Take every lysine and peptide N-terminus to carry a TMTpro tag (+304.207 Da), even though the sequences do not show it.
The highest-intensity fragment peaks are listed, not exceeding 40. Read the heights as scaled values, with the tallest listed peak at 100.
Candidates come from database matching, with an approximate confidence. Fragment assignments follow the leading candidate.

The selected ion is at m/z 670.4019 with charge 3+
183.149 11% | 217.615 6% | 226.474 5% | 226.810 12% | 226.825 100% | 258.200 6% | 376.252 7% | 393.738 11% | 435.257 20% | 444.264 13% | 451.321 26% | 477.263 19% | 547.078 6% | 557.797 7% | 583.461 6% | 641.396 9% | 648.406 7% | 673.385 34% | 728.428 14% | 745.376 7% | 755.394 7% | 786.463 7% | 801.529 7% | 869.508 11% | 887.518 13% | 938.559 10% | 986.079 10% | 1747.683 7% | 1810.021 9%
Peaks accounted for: 451.321: y1, 477.263: b2, 641.396: y2, 673.385: b4, 728.428: y3, 786.463: b5, 869.508: b6-H2O, 887.518: b6, 938.559: y5
Match: GDPVITIAPLSW[Trp->Kynurenin]K
Reliability: strong
PTMs: oxidation to kynurenine on W12
Elemental formula: C81[13C]14H155N17[15N]4O25
Error: -0.8 ppm
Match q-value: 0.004
Residues whose order the peaks leave open: G1-D2, P3-V4, I7-A8, P9-L10

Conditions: The protease here was trypsin. Note that the instrument was Orbitrap Fusion Lumos.